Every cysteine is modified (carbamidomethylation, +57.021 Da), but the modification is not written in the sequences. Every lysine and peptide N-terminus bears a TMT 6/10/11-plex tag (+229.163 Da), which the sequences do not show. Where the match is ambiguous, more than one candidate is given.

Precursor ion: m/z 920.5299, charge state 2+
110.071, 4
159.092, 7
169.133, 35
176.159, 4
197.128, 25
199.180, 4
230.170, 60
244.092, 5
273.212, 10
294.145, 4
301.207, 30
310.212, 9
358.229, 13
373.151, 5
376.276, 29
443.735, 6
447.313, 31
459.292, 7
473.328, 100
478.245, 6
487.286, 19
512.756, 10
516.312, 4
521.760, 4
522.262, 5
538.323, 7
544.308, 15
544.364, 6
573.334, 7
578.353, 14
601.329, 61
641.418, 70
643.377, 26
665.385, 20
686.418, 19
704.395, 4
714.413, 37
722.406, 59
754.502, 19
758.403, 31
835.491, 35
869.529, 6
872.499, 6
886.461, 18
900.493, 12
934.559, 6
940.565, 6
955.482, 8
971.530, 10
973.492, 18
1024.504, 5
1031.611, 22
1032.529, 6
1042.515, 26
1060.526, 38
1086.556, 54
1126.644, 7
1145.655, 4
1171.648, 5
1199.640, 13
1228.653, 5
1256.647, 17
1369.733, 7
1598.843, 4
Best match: AWNIWADIPAPK
Chance of being right: 0.99
PTMs: only the fixed ones; Theoretical neutral mass: 1839.0449 Da; Precursor error: +0.2 ppm; Matched intensity: 52%; Order not shown by the fragments: none
Identified fragments:
110.071, 4 = n/a
159.092, 7 = immonium W
169.133, 35 = n/a
176.159, 4 = n/a
197.128, 25 = n/a
199.180, 4 = n/a
230.170, 60 = cleaved tag
244.092, 5 = n/a
273.212, 10 = a1
294.145, 4 = n/a
301.207, 30 = b1
310.212, 9 = n/a
358.229, 13 = n/a
373.151, 5 = internal-WAD
376.276, 29 = y1
443.735, 6 = n/a
447.313, 31 = n/a
459.292, 7 = a2
473.328, 100 = y2
478.245, 6 = n/a
487.286, 19 = b2
512.756, 10 = n/a
516.312, 4 = n/a
521.760, 4 = n/a
522.262, 5 = n/a
538.323, 7 = n/a
544.308, 15 = n/a
544.364, 6 = y3
573.334, 7 = a3
578.353, 14 = n/a
601.329, 61 = b3
641.418, 70 = y4
643.377, 26 = n/a
665.385, 20 = n/a
686.418, 19 = a4
704.395, 4 = n/a
714.413, 37 = b4
722.406, 59 = n/a
754.502, 19 = y5
758.403, 31 = n/a
835.491, 35 = n/a
869.529, 6 = y6
872.499, 6 = a5
886.461, 18 = n/a
900.493, 12 = b5
934.559, 6 = n/a
940.565, 6 = y7
955.482, 8 = n/a
971.530, 10 = b6
973.492, 18 = n/a
1024.504, 5 = n/a
1031.611, 22 = n/a
1032.529, 6 = n/a
1042.515, 26 = n/a
1060.526, 38 = n/a
1086.556, 54 = b7
1126.644, 7 = y8
1145.655, 4 = n/a
1171.648, 5 = a8
1199.640, 13 = b8
1228.653, 5 = n/a
1256.647, 17 = n/a
1369.733, 7 = n/a
1598.843, 4 = n/a

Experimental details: Biological source: Mus musculus. Conditions of this sample: strain: C57BL/6N; sex: male and female mixed in TMT set. Enzyme: trypsin. Fragment spectra were generated by HCD and measured on Orbitrap Exploris 240.